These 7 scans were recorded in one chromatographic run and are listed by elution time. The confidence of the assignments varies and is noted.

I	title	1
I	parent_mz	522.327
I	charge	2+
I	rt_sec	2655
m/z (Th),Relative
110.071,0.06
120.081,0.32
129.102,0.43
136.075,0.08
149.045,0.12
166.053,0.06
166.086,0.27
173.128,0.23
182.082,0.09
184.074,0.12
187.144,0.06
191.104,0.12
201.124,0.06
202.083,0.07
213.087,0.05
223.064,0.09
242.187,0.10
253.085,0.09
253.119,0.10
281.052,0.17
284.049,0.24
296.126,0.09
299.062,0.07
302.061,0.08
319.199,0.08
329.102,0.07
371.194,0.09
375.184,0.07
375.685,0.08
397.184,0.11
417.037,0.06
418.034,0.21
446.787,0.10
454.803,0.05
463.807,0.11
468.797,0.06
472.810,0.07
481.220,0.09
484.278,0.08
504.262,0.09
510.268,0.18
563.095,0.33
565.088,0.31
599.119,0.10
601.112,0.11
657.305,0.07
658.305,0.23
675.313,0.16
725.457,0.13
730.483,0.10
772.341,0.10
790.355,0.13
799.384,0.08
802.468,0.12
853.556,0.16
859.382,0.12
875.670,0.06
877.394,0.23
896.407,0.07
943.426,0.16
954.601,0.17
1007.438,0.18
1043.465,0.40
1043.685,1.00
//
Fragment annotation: y2 (191.104); y3 (319.199); y7 (802.468); b2 (242.187); b6 (725.457); b7 (853.556); b8 (954.601); b8-H2O 2+ (468.797)
Leading candidate: KLIQELKTA [90%]
Mods: none; Matched intensity: 10%; Protein: Early endosome antigen 1 (EEA1, Q15075); Location: 1075-1083

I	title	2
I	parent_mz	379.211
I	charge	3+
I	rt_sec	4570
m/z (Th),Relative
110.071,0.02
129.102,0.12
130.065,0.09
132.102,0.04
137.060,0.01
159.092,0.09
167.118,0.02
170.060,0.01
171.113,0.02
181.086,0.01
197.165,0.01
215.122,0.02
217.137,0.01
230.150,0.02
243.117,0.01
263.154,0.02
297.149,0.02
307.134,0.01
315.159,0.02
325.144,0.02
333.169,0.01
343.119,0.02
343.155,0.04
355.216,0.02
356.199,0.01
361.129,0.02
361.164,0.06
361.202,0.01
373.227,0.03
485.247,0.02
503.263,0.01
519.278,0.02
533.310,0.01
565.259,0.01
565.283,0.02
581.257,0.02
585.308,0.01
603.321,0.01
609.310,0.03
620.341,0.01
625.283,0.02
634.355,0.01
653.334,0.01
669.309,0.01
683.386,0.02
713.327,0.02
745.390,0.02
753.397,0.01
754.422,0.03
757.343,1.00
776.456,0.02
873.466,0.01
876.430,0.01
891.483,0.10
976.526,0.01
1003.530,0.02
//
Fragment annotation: none
Leading candidate: no reliable match

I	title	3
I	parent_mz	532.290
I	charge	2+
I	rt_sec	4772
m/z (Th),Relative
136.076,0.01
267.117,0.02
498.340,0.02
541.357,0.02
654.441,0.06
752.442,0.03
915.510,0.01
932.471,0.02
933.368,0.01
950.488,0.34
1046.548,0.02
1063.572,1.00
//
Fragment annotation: y4 (498.340); y5 (654.441); b7 (932.471); y6-NH3 (752.442); y7-NH3 (915.510); a2 (267.117); precursor (1063.572); imm. Y (136.076)
Leading candidate: MYDRPLRL [90%]
Mods: none; Matched intensity: 75%; Protein: Collagen alpha-3(VI) chain (COL6A3, P12111); Location: 2001-2008

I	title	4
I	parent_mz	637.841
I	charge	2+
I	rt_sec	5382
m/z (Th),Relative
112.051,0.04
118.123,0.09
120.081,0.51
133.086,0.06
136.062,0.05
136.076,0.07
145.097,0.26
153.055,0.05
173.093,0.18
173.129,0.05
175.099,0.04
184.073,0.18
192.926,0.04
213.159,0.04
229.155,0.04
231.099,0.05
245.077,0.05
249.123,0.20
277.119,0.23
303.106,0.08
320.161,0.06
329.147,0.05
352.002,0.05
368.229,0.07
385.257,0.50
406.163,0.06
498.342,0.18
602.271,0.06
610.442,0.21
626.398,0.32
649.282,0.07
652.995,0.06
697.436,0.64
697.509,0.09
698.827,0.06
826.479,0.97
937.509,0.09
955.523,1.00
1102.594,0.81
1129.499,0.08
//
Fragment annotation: y3 (385.257); y4 (498.342); y5 (626.398); y6 (697.436); y7 (826.479); y8 (955.523); y9 (1102.594); b2 (173.093); b3 (320.161); b6 (649.282); y3-NH3 (368.229); y8-H2O (937.509); a2 (145.097); int. FE-CO (249.123); int. FE (277.119); int. EAQ (329.147); int. FEE (406.163); imm. F (120.081)
Leading candidate: TAFEEAQLPRL [99%]
Mods: none; Matched intensity: 80%; Protein: Coiled-coil domain-containing protein 124 (CCDC124, Q96CT7); Location: 174-184

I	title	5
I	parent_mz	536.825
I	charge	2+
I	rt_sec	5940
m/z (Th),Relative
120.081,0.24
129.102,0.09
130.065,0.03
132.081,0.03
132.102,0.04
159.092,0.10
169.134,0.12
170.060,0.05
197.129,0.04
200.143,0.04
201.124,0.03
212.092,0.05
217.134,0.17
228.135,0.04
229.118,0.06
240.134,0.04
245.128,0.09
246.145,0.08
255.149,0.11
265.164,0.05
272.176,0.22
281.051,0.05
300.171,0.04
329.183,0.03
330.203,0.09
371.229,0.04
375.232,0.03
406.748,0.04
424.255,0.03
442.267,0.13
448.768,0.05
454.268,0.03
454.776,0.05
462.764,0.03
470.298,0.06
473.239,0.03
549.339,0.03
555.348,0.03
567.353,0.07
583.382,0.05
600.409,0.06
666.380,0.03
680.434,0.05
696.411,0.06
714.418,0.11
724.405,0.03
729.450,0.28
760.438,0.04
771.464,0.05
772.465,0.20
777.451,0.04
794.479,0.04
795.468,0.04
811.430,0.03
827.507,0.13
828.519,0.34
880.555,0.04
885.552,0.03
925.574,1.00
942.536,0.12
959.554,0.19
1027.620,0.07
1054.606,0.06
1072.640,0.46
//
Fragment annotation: y1 (132.102); y2 (246.145); y5 (600.409); y6 (729.450); y7 (828.519); y8 (925.574); b2 (245.128); b4 (473.239); b6 (714.418); b7 (827.507); y2-H2O (228.135); y2-NH3 (229.118); y5-NH3 (583.382); y8-NH3 2+ (454.776); b6-H2O (696.411); b8-NH3 2+ (462.764); a2 (217.134); precursor (1072.640); int. PV-CO (169.134); int. PV (197.129); int. EKI (371.229); int. PVEK (454.268); int. VEKI (470.298); int. PVEKI (567.353); int. PVEKII (680.434); imm. F (120.081)
Leading candidate: FPVEKIINL [99%]
Mods: none; Matched intensity: 61%; Protein: Nuclear factor erythroid 2-related factor 2 (NFE2L2, Q16236); Location: 468-476

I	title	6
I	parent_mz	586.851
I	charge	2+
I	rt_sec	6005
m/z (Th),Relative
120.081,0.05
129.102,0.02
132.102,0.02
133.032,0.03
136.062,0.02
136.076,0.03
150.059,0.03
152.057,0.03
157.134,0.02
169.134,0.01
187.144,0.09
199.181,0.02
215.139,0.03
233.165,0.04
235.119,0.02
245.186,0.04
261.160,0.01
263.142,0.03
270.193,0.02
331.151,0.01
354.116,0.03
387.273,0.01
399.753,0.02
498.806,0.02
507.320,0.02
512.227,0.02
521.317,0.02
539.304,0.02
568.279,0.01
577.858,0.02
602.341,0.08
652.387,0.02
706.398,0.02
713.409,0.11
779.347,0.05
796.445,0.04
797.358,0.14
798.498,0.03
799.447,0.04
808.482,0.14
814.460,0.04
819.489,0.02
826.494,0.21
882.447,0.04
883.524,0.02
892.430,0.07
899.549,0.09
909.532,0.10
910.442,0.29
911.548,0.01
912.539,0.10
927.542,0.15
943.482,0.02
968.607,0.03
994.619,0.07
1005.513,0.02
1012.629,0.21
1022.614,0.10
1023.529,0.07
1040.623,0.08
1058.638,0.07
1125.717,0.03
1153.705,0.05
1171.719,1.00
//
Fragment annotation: y1 (132.102); y4 (539.304); y5 (652.387); y6 (799.447); y7 (912.539); b2 (261.160); b4 (521.317); y2-H2O (270.193); a2 (233.165); imm. F (120.081)
Leading candidate: FLLFINHRL [90%]
Mods: none; Matched intensity: 8%; Protein: DNA mismatch repair protein Mlh1 (MLH1, P40692); Location: 258-266
Probable co-eluting peptide: HPNYLGDLIM (2+), giving y1 (150.059); b2 (235.119); y2 (263.142); b4 (512.227); b7 (797.358); b8 (910.442); b9 (1023.529)

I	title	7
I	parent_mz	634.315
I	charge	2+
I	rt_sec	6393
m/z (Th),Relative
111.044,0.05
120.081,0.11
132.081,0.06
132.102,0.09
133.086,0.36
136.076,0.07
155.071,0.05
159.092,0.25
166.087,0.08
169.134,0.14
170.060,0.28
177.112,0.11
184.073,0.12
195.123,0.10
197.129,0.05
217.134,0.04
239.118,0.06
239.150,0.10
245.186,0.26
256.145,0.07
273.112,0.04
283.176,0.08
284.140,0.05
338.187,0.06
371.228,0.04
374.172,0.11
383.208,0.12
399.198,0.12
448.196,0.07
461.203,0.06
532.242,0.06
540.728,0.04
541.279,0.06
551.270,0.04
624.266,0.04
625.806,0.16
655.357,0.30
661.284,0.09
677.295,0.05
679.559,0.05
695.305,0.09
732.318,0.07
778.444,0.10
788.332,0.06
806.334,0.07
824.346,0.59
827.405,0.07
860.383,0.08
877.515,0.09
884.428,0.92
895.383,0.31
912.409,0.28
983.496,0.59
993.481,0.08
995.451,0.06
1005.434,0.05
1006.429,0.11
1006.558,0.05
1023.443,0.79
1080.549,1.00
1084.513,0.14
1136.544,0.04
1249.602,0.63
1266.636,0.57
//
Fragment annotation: y1 (132.102); y2 (245.186); b5 (624.266); b6 (695.305); b7 (824.346); b8 (895.383); b9 (1023.443); b6-H2O (677.295); b7-H2O (806.334); b9-H2O (1005.434); a9 (995.451); precursor-NH3 2+ (625.806); int. PFE (374.172); int. PFES (461.203); int. PFESA (532.242); int. PFESAE (661.284); imm. F (120.081); imm. Y (136.076)
Leading candidate: YPFESAEAQLL [99%]
Mods: none; Matched intensity: 28%; Protein: Ribonucleoside-diphosphate reductase large subunit (RRM1, P23921); Location: 517-527
Probable co-eluting peptide: WPVGGDSRFVF (2+), giving y1 (166.087); b2 (284.140); b3 (383.208); y5 (655.357); y7 (827.405); y8 (884.428); y9 (983.496); y10 (1080.549)

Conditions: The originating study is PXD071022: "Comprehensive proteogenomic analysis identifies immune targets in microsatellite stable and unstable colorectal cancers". The sample was prepared from Homo sapiens. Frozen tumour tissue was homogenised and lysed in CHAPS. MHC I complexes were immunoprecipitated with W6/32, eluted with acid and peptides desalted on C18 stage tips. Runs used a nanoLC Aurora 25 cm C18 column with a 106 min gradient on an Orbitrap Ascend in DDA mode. Recorded for this sample: material: primary tumor tissue (rectum); clinical group: rectum adenocarcinoma; extract: HLA class I peptides (W6/32 immunoprecipitation). Enzyme field: none; sample not digested. For these measurements the instrument was Orbitrap Ascend.